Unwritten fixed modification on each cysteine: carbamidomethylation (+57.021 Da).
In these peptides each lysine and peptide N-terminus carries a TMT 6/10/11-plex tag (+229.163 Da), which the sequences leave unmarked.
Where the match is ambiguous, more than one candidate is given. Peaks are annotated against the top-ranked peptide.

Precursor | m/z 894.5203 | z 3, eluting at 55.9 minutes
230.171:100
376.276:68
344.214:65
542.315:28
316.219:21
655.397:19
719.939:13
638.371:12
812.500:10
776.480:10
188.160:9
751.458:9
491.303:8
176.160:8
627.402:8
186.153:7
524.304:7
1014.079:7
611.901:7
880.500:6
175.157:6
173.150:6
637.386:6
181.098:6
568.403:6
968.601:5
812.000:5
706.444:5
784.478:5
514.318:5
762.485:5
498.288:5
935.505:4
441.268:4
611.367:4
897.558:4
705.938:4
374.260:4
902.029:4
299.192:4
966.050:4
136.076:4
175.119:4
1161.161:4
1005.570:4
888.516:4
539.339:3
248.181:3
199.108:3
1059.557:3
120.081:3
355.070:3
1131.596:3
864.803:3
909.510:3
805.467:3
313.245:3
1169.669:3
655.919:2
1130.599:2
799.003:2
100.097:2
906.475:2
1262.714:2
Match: no reliable match
Neutral mass: 2680.539 Da

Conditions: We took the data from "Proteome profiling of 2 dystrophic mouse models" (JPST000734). The biological source of the sample is Mus musculus. Experimental condition: strain: C57BL/6 background; material: tibialis anterior muscle; health: mixed: healthy and Duchenne muscular dystrophy models; time: 16 weeks of age; multiplexed genotypes: wild type, mdx, mdx52 (3 mice each); fraction: IEF fraction 71. Digestion enzyme: trypsin. Acquired on Q Exactive with HCD.